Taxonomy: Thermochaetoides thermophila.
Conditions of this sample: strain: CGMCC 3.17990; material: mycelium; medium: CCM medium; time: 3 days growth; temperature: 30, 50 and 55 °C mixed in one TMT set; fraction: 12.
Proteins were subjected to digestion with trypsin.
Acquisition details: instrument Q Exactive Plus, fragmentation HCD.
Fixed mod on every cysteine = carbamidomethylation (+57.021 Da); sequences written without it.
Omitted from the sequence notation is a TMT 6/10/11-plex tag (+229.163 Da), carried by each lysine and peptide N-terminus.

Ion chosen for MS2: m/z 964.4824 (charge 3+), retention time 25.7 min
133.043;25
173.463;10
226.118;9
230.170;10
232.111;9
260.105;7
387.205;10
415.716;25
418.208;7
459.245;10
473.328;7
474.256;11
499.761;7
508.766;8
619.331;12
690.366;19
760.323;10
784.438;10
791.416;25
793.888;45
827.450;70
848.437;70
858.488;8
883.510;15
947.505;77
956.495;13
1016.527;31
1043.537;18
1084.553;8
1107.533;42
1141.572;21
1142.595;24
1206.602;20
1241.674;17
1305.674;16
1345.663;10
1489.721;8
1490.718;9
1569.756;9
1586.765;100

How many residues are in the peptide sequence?
25 residues.

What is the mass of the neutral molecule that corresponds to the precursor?
2890.425 Da, calculated as (m/z − 1.00728) × 3.

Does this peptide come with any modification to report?
Yes. On the peptide: oxidation on M1.

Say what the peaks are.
{"459.25": "y3 +HFR", "827.45": "y7", "956.50": "y8 +E", "1084.55": "y9 +Q", "1141.57": "y10 +G", "1345.66": "y12 +GF", "1489.72": "y14 +GS", "1586.77": "y15 +P", "793.89": "y15++", "619.33": "b3 +M[Oxidation]LE", "690.37": "b4 +A", "791.42": "b5 +T", "848.44": "b6 +G", "947.51": "b7 +V", "1107.53": "b8 +C", "1206.60": "b9 +V", "1305.67": "b10 +V", "784.44": "b6-CH4SO", "883.51": "b7-CH4SO", "1043.54": "b8-CH4SO", "1241.67": "b10-CH4SO", "232.11": "int(VC-CO)", "260.11": "int(VC)", "133.04": "imm. C(cam)", "230.17": "cleaved tag", "1490.72": "y14 M+1"}

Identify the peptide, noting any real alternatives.
M[Oxidation]LEATGVCVVPGSGFGQEPGTLHFR
Conf.: confident, 99%
Alternatives: none found